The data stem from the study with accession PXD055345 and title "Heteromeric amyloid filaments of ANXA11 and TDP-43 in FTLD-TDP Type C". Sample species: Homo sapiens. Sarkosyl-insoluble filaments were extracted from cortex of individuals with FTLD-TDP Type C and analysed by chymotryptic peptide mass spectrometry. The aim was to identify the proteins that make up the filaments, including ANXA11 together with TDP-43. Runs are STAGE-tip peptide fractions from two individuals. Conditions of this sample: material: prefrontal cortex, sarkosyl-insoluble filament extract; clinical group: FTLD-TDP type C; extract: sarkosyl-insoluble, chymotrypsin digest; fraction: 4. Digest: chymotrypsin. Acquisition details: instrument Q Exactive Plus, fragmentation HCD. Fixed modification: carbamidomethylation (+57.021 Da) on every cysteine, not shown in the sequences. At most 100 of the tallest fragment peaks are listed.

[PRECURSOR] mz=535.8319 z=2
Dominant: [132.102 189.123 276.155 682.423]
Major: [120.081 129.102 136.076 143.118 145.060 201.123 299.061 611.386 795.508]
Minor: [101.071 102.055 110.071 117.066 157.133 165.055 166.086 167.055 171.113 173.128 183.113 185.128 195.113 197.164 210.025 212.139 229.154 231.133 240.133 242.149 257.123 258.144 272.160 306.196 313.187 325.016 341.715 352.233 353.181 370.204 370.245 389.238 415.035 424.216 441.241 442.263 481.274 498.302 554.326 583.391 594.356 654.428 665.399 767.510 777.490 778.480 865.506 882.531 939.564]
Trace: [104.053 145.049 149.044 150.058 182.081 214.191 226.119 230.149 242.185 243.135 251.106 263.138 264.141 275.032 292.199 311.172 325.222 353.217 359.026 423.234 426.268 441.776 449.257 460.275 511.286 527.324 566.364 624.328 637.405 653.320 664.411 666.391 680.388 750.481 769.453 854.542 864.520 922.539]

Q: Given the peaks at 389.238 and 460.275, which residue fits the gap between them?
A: Peak-to-peak difference 71.037; matches alanine (A), residue mass 71.037.

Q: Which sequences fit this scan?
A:
  KIQQLAISGL: 99%

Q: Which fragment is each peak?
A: 101.071 [imm(Q)], 117.066 [internal SG-CO], 132.102 [y1], 145.060 [internal SG], 157.133 [internal LA-CO], 171.113 [y2-H2O], 173.128 [internal IS-CO], 183.113 [internal IS-H2O], 185.128 [internal LA], 189.123 [y2], 201.123 [internal IS], 214.191 [a2], 242.149 [internal IQ], 242.185 [b2], 257.123 [internal QQ], 258.144 [y3-H2O], 272.160 [internal AIS], 276.155 [y3], 306.196 [b5(2+)], 313.187 [internal QLA], 341.715 [b6(2+)], 352.233 [b3-H2O], 353.217 [b3-NH3], 370.245 [b3], 389.238 [y4], 426.268 [internal QLAI], 441.776 [b8(2+)], 442.263 [y5-H2O], 460.275 [y5], 481.274 [b4-NH3], 498.302 [b4], 583.391 [a5], 594.356 [b5-NH3], 611.386 [b5], 654.428 [a6], 664.411 [b6-H2O], 665.399 [b6-NH3], 682.423 [b6], 767.510 [a7], 777.490 [b7-H2O], 778.480 [b7-NH3], 795.508 [b7], 854.542 [a8], 865.506 [b8-NH3], 882.531 [b8], 922.539 [b9-NH3], 939.564 [b9]

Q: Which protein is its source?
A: AP-3 complex subunit mu-1 (AP3M1, Q9Y2T2), residues 378 to 387; it is shared, with other genes numbering 1.